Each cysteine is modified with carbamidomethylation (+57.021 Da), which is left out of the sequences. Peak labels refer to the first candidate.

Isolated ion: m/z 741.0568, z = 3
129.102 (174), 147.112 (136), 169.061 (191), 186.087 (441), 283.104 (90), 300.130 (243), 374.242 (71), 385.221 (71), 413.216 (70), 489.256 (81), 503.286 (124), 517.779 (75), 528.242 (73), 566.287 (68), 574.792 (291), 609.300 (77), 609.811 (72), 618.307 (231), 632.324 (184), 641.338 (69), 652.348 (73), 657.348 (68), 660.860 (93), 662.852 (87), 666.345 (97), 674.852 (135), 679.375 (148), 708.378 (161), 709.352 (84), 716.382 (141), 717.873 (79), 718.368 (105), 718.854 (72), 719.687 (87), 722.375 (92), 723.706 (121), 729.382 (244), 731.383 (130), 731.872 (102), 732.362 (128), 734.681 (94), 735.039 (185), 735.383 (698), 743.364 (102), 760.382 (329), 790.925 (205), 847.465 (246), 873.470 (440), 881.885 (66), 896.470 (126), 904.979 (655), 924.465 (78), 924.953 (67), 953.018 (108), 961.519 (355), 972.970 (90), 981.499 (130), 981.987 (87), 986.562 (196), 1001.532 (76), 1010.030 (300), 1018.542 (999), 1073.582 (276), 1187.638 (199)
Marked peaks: 129.10 y1-H2O | 147.11 y1 | 169.06 b2-NH3 | 186.09 b2 | 283.10 b3-NH3 | 300.13 b3 | 374.24 y3 | 385.22 a4 | 413.22 b4 | 503.29 y4 | 517.78 b9++ | 528.24 b5 | 566.29 b10-NH3++ | 574.79 b10++ | 609.30 b11-H2O++ | 618.31 b11++ | 632.32 y5 | 662.85 y11++ | 666.35 b12-NH3++ | 674.85 b12++ | 717.87 y12-H2O++ | 718.37 y12-NH3++ | 731.38 b13++ | 735.38 prec-NH3+++ | 743.36 y6-NH3 | 760.38 y6 | 790.93 y13++ | 847.47 y14++ | 873.47 y7 | 896.47 y15-NH3++ | 904.98 y15++ | 924.47 b16++ | 953.02 y16-NH3++ | 961.52 y16++ | 972.97 b17-NH3++ | 981.50 b17++ | 986.56 y8 | 1010.03 y17-NH3++ | 1018.54 y17++ | 1073.58 y9 | 1187.64 y10
Assignment: GQNLDLKQHNSLLQEENIK
Confidence: 0.99
Could also be: none
Modifications: none | Intensity explained: 78% | Cleavages seen: 16 of 18

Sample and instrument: Recorded for this sample: run type: standard. These are HCD spectra. No biological sample was used; the peptides were synthesised.